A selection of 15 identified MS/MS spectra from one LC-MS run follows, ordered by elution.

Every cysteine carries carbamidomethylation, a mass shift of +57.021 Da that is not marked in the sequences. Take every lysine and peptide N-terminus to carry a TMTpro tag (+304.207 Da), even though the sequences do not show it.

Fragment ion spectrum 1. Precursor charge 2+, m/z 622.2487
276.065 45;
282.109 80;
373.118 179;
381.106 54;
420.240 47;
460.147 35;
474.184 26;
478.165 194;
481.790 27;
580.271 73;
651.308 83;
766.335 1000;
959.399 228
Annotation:
b4	766.335
y4	478.165
int DPC	373.118
b3	651.308
b2	580.271
y3	381.106
b1	420.240
int CD	276.065
y4-18	460.147
Best candidate: DCADPCDS (secure)
Modified residues: only the fixed ones
Theoretical neutral mass: 1242.4817 Da
Neutral mass: 1242.483 Da
Stretches of unproven order: C6-S8

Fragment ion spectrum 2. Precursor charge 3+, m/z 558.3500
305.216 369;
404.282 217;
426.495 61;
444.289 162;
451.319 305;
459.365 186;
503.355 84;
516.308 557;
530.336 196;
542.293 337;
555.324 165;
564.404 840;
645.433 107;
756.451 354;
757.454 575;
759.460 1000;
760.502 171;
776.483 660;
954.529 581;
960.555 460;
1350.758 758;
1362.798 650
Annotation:
y4-17	759.460
y2	564.404
y4	776.483
tag ion	305.216
y1	451.319
b1	404.282
b4	760.502
b7^2	555.324
b2	503.355
Best candidate: VVTRHPDLK (secure)
Modified residues: only the fixed ones
Theoretical neutral mass: 1672.0281 Da
Neutral mass: 1672.028 Da
Stretches of unproven order: T3-R4, P6-D7

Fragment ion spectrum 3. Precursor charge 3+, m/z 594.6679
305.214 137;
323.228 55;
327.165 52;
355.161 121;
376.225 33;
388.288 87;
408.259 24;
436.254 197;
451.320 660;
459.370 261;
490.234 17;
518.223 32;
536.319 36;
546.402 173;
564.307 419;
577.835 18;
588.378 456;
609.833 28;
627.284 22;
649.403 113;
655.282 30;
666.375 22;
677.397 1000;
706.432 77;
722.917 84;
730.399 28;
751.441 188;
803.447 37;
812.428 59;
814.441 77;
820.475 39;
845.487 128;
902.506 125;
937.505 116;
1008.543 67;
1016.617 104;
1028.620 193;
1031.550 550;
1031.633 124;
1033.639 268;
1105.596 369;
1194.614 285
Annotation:
b3	677.397
y1	451.320
b7	1031.550
y2	588.378
y7	1105.596
b8	1194.614
b1	436.254
y3	751.441
tag ion	305.214
b5	845.487
b6	902.506
int PAGE	355.161
y5	937.505
a3	649.403
y6	1008.543
a2	536.319
y3^2	376.225
int PAGEY	518.223
int PAGEYH	655.282
a1	408.259
Best candidate: MQLPAGEYHK (secure)
Modified residues: only the fixed ones
Theoretical neutral mass: 1780.9791 Da
Neutral mass: 1780.982 Da
Stretches of unproven order: Q2-L3

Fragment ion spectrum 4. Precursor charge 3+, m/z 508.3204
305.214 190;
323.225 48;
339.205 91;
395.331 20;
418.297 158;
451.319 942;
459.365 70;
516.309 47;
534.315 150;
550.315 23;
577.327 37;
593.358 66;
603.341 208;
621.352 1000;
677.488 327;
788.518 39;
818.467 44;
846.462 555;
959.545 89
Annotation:
b3	621.352
y1	451.319
b5	846.462
y3	677.488
b3-18	603.341
tag ion	305.214
b2	534.315
b6	959.545
a3	593.358
b2-18	516.309
a5	818.467
y4-17	788.518
Best candidate: QTSPQLLK (secure)
Modified residues: only the fixed ones
Theoretical neutral mass: 1521.9376 Da
Neutral mass: 1521.939 Da
Stretches of unproven order: Q1-T2, P4-Q5

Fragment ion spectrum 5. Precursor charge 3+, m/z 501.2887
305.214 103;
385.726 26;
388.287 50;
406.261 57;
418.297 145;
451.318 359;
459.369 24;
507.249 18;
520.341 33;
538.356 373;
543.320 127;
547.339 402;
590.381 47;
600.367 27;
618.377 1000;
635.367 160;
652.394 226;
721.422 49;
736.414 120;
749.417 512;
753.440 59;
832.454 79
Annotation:
b3	618.377
b4	749.417
b2	547.339
y1	451.318
y3	652.394
y3-17	635.367
b1	418.297
y4-17	736.414
tag ion	305.214
b5-18	832.454
y4	753.440
a4	721.422
a3	590.381
y2-18	520.341
b3-18	600.367
Best candidate: LEAMTNSK (secure)
Modified residues: only the fixed ones
Theoretical neutral mass: 1500.8467 Da
Neutral mass: 1500.844 Da
Stretches of unproven order: N6-S7

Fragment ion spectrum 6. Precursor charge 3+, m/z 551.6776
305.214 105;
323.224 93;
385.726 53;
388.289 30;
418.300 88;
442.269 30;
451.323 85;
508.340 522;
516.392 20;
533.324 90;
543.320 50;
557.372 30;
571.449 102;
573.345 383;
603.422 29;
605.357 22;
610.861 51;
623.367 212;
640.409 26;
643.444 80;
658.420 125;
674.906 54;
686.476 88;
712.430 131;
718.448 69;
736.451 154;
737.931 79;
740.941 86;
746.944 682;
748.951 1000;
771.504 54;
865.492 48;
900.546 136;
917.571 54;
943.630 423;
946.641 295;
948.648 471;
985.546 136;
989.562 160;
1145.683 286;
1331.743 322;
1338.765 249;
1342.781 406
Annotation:
y2	508.340
b7^2	573.345
b7	1145.683
y3	623.367
y4	736.451
b5-17	900.546
b3-17	658.420
tag ion	305.214
b1	418.300
y1	451.323
b5	917.571
b4-17	771.504
y5	865.492
b2-17	557.372
y3-18	605.357
Best candidate: IRTIELDGK (secure)
Modified residues: only the fixed ones
Theoretical neutral mass: 1652.0118 Da
Neutral mass: 1652.011 Da
Stretches of unproven order: R2-I4

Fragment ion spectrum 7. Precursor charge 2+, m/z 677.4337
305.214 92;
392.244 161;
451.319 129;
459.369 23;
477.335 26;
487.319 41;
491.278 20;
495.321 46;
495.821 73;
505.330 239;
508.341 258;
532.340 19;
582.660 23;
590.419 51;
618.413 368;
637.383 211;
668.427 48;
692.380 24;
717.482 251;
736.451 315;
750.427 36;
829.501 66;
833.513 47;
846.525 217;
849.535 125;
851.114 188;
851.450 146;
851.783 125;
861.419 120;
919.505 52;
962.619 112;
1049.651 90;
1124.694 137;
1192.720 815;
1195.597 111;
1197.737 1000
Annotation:
b3	618.413
y4	736.451
y2	508.341
b4	717.482
b2	505.330
b5	846.525
y3	637.383
b1	392.244
y1	451.319
y5	849.535
y6	962.619
tag ion	305.214
a3	590.419
p-18^2	668.427
b2-18	487.319
a2	477.335
Best candidate: SLIVEGK (probable) or SILVEGK (outside chance)
Mass alone cannot separate the I and L versions.
Modified residues: only the fixed ones
Theoretical neutral mass: 1352.8524 Da
Neutral mass: 1352.853 Da
Stretches of unproven order: none

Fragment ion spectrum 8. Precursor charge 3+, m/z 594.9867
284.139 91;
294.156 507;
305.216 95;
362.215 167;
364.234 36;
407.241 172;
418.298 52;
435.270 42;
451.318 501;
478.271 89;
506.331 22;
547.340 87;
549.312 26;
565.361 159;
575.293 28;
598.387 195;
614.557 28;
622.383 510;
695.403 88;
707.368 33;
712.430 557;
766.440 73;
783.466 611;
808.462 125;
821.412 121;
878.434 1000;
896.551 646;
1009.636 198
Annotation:
b6	878.434
y3	622.383
y1	451.318
y2	565.361
y4	808.462
b5	821.412
tag ion	305.216
int PW	284.139
b2	547.340
b1	418.298
b3	707.368
Best candidate: LECGGGPWGNK (secure)
Modified residues: only the fixed ones
Theoretical neutral mass: 1781.9380 Da
Neutral mass: 1781.938 Da
Stretches of unproven order: none

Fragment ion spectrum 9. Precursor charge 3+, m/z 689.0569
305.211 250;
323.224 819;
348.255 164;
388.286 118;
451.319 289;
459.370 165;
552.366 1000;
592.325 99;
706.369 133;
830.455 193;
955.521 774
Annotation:
y2	552.366
y1	451.319
tag ion	305.211
y4	830.455
b4	706.369
b3	592.325
Best candidate: TGENFRLIYDTK (probable)
Modified residues: only the fixed ones
Theoretical neutral mass: 2064.1501 Da
Neutral mass: 2064.149 Da
Stretches of unproven order: T1-E3, F5-I8, Y9-D10

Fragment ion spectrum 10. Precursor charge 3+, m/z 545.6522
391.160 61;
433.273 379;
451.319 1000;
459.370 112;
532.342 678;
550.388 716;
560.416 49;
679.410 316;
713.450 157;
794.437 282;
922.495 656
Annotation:
y1	451.319
y2	550.388
b2	532.342
b5	922.495
b1	433.273
b3	679.410
b4	794.437
y3	713.450
int FDQ	391.160
Best candidate: QVFDQYVK (secure)
Modified residues: only the fixed ones
Theoretical neutral mass: 1633.9325 Da
Neutral mass: 1633.935 Da
Stretches of unproven order: none

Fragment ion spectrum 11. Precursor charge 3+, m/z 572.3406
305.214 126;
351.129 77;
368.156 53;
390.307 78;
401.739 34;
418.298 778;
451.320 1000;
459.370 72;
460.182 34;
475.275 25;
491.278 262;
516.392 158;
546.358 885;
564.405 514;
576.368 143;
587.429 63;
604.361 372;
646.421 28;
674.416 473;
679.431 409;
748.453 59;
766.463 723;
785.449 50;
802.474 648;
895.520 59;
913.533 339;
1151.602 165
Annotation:
y1	451.320
b2	546.358
b1	418.298
y4	766.463
b4	802.474
y2	564.405
b3	674.416
y3	679.431
y5	913.533
b7	1151.602
tag ion	305.214
a1	390.307
y4-18	748.453
y5-18	895.520
b4-17	785.449
a3	646.421
Best candidate: IQQQFSDLK (secure)
Modified residues: only the fixed ones
Theoretical neutral mass: 1713.9911 Da
Neutral mass: 1714.000 Da
Stretches of unproven order: none

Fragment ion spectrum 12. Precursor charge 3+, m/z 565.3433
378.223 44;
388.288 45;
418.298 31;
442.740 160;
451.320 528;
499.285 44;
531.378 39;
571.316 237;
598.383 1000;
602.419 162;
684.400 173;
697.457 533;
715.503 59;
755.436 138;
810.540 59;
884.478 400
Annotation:
y2	598.383
y3	697.457
y1	451.320
b5	884.478
b2	571.316
b3	684.400
b5^2	442.740
b4	755.436
y4	810.540
b6^2	499.285
b4^2	378.223
Best candidate: HELAEIVFK (secure)
Modified residues: only the fixed ones
Theoretical neutral mass: 1693.0060 Da
Neutral mass: 1693.008 Da
Stretches of unproven order: H1-E2

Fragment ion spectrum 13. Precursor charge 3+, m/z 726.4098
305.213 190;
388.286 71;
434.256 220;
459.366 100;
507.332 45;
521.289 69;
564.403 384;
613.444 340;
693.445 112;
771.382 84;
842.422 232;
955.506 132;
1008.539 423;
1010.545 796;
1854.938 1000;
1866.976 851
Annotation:
y2	564.403
b5	842.422
b1	434.256
tag ion	305.213
b6	955.506
y3	693.445
b4	771.382
b2	521.289
Best candidate: ESYSALMRELELK (secure)
Modified residues: only the fixed ones
Theoretical neutral mass: 2176.2059 Da
Neutral mass: 2176.208 Da
Stretches of unproven order: Y3-S4, M7-L10, L12-K13

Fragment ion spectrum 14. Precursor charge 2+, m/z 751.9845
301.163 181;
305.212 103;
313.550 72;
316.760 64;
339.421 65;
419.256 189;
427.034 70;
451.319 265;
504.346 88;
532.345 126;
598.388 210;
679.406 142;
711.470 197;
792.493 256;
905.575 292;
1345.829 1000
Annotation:
b5	905.575
y1	451.319
b4	792.493
y2	598.388
y3	711.470
b1	419.256
b3	679.406
b2	532.345
tag ion	305.212
a2	504.346
Best candidate: NIFLLFK (secure)
Modified residues: only the fixed ones
Theoretical neutral mass: 1501.9518 Da
Neutral mass: 1501.954 Da
Stretches of unproven order: none

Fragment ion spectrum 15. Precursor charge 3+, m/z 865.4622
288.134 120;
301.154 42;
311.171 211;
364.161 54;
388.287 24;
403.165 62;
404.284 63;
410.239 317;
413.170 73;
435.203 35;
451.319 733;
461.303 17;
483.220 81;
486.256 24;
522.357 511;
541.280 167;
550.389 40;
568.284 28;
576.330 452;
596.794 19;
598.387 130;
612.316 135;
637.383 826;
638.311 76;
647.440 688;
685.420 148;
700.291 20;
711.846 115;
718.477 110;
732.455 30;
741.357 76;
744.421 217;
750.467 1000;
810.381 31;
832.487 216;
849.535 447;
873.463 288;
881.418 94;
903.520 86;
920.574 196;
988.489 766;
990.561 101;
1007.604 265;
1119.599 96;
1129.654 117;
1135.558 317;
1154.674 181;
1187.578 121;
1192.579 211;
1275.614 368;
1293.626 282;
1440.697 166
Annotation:
y4	750.467
y3	637.383
b7	988.489
y1	451.319
y2	522.357
b3	576.330
y5	849.535
b10-18	1275.614
b8	1135.558
b6	873.463
b10	1293.626
y7	1007.604
b5	744.421
b9	1192.579
y6	920.574
y8	1154.674
b11	1440.697
int TFFS	483.220
int DPAE	413.170
b1	404.284
y4-18	732.455
b2	461.303
Best candidate: VGDPAEDFGTFFSAVIDAK (secure)
Modified residues: only the fixed ones
Theoretical neutral mass: 2593.3561 Da
Neutral mass: 2593.365 Da
Stretches of unproven order: P4-A5

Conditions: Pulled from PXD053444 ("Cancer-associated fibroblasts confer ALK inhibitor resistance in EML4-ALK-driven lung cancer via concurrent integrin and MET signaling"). The sample analysed here came from Homo sapiens. The study asks how cancer-associated fibroblasts make EML4-ALK-driven non-small cell lung cancer cells resistant to ALK kinase inhibitors. Cell-type-specific labelling with amino acid precursors (CTAP) was combined with TMTpro 16-plex expression proteomics to compare cancer cells in monoculture and in coculture with fibroblasts, treated with vehicle (DMSO) or an ALK inhibitor, with 4 replicates each. All runs here are high-pH fractions of one multiplexed pool. Recorded for this sample: run type: fraction series; extract: whole proteome (no phospho-enrichment); tmt channels: vehicle (DMSO) or ALK inhibitor (AL1), monoculture or coculture with fibroblasts, 4 replicates each; fraction: 18. The proteins had been digested by trypsin. Spectrometer: Q Exactive.